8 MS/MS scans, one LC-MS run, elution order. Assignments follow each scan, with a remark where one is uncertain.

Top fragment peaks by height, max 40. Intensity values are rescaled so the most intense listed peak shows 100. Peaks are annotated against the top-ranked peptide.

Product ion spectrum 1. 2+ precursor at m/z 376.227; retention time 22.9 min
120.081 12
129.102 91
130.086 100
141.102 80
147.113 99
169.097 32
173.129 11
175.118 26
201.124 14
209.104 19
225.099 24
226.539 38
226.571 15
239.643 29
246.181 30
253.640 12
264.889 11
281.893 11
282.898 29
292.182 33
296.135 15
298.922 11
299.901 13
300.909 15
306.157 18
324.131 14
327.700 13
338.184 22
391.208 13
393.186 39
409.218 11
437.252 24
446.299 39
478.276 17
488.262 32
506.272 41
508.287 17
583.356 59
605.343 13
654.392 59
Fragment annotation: 130.086 [y(1)-NH3], 147.113 [y(1)], 129.102 [y(1)-H2O], 141.102 [a(2)], 583.356 [y(5)], 654.392 [y(6)], 506.272 [b(5)], 446.299 [y(4)], 393.186 [b(4)], 292.182 [y(5)²⁺], 488.262 [b(5)-H2O], 169.097 [b(2)], 246.181 [y(2)], 225.099 [int. HS], 437.252 [int. HSLV], 338.184 [int. HSL], 209.104 [int. AH], 306.157 [b(3)], 478.276 [a(5)], 296.135 [int. AHS], 201.124 [int. SL], 605.343 [b(6)], 327.700 [y(6)²⁺], 253.640 [b(5)²⁺], 173.129 [int. SL-CO], 409.218 [int. AHSL]
Ranked matches:
  PAHSLVK [99%]

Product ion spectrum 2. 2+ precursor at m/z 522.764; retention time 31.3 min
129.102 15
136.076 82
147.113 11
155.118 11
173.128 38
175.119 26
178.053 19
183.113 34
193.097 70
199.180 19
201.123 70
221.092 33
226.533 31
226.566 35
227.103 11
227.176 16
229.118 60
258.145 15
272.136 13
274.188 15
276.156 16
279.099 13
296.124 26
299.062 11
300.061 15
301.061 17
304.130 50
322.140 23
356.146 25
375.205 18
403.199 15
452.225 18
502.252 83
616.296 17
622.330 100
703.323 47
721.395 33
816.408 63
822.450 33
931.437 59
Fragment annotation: no ion series assigned
Ranked matches: unidentified

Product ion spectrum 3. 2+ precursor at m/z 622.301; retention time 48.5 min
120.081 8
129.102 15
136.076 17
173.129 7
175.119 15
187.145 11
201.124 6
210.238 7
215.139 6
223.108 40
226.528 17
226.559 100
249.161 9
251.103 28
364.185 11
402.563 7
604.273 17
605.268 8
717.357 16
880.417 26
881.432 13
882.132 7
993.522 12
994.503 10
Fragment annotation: 223.108 [a(2)], 251.103 [b(2)], 880.417 [y(7)], 136.076 [immonium Y], 604.273 [y(5)], 717.357 [y(6)], 175.119 [y(1)], 364.185 [b(3)]
Ranked matches:
  SYLYLAN[Deamidated]QDR [50%]
  SYLYLANQ[Deamidated]DR [45%]
Localization is not certain.

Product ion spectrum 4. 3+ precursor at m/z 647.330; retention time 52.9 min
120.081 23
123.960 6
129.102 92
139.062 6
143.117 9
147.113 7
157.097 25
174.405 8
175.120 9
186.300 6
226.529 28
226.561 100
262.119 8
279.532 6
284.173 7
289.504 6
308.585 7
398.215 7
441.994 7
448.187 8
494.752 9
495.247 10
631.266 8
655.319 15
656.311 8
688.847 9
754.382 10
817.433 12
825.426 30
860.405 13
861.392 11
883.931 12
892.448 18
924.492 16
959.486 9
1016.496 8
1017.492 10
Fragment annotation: no ion series assigned
Ranked matches: unidentified

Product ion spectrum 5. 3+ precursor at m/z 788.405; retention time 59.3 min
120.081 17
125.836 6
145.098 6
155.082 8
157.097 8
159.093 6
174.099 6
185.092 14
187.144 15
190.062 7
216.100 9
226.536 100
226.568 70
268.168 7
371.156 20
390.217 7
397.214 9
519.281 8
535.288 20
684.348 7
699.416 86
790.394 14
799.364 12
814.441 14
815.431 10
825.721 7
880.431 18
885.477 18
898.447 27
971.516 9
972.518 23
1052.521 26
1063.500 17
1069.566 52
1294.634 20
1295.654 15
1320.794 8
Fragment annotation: 699.416 [y(6)], 1069.566 [y(10)], 898.447 [b(9)], 1052.521 [b(11)], 972.518 [y(9)], 371.156 [int. PSAD], 535.288 [y(10)²⁺], 1294.634 [b(13)], 885.477 [y(8)], 880.431 [b(9)-H2O], 120.081 [immonium F], 185.092 [int. SP], 814.441 [y(7)], 799.364 [b(8)], 216.100 [int. QS], 157.097 [int. SP-CO], 155.082 [int. PG], 390.217 [y(3)], 268.168 [int. PGI]
Ranked matches:
  AAFSPSHTVPGIEPSADPVLQSR [90%]

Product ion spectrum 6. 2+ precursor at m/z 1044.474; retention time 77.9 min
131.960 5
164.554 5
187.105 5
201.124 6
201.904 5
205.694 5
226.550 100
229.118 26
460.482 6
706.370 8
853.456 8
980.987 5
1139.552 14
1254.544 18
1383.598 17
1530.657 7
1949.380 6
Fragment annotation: 229.118 [b(2)], 1254.544 [y(11)], 1383.598 [y(12)], 1139.552 [y(10)], 706.370 [y(6)], 853.456 [y(7)], 1530.657 [y(13)], 201.124 [a(2)]
Ranked matches:
  VEIESFEN[Deamidated]GNDFSETLTR [65%]
  VEIESFENGN[Deamidated]DFSETLTR [20%]
Localization is not certain.

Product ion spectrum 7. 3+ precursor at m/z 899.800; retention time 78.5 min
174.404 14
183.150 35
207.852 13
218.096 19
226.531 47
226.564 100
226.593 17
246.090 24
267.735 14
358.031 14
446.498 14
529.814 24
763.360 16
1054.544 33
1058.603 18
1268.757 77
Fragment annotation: 1268.757 [y(12)], 529.814 [y(10)²⁺], 246.090 [b(2)], 218.096 [a(2)], 1058.603 [y(10)]
Ranked matches:
  NMLEDVGESDQPIPLPNVSSSVLKK at M+1 [60%]

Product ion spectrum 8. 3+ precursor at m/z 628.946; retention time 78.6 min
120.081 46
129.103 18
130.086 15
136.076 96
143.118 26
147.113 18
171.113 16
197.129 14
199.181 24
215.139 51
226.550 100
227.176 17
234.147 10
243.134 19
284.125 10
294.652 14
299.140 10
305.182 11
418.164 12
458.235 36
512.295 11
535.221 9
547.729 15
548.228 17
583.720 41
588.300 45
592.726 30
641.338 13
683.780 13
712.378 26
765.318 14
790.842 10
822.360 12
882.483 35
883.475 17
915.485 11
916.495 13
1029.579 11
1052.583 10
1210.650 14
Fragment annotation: 136.076 [immonium Y], 215.139 [a(2)], 588.300 [y(6)], 243.134 [b(2)], 147.113 [y(1)], 129.103 [y(1)-H2O], 130.086 [y(1)-NH3], 765.318 [y(13)²⁺], 294.652 [y(6)²⁺], 683.780 [y(12)²⁺], 305.182 [y(3)], 284.125 [int. PAD], 234.147 [y(2)]
Ranked matches:
  ELLYYDYADLPADASK plus a calcium ion in place of two protons (+37.947 Da), site not determined [40%]

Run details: Species of origin: Fomitopsis pinicola. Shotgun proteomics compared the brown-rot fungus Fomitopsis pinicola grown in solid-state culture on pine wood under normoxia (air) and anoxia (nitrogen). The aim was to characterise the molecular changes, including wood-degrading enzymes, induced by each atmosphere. Proteolytic enzyme: trypsin. The mass spectrometer used for acquisition was Orbitrap Exploris 480.